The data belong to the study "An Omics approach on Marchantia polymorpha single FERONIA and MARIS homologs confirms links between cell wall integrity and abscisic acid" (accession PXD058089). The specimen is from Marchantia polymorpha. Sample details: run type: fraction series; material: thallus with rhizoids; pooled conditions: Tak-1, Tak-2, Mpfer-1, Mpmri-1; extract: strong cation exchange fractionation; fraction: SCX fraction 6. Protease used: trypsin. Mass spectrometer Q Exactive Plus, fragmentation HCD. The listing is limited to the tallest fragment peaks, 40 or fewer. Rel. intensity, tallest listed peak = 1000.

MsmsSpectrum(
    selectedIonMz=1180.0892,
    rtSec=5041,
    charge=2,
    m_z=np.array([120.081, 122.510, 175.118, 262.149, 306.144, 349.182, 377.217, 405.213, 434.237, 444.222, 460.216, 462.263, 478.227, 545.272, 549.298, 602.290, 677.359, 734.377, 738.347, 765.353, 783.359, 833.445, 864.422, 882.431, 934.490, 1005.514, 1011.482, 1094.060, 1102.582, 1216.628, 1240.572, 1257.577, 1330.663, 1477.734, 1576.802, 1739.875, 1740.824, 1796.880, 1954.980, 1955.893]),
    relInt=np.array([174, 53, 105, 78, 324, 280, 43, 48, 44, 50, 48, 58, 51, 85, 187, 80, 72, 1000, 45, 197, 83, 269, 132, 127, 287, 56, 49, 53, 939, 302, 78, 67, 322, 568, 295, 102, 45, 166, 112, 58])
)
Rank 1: TGFVGTGYVFNNPATVGQSISSR, confident, 99%
PTMs: none
Precursor mass error: +1.5 ppm
Intensity explained: 94%
Cleavages seen: 19 of 22
Stretches of unproven order: T1-F3, G5-T6
Labelled peaks:
ion	m/z
y1	175.118
y2	262.149
y3	349.182
y4	462.263
y5	549.298
y6	677.359
y7	734.377
y8	833.445
y9	934.490
y10	1005.514
y11	1102.582
y12	1216.628
y13	1330.663
y14	1477.734
y15	1576.802
y16	1739.875
y17	1796.880
y19	1954.980
b3	306.144
b4	405.213
b8	783.359
b9	882.431
b12	1257.577
b5-H2O	444.222
b6-H2O	545.272
b7-H2O	602.290
b8-H2O	765.353
b9-H2O	864.422
b10-H2O	1011.482
b12-NH3	1240.572
a4	377.217
F immonium	120.081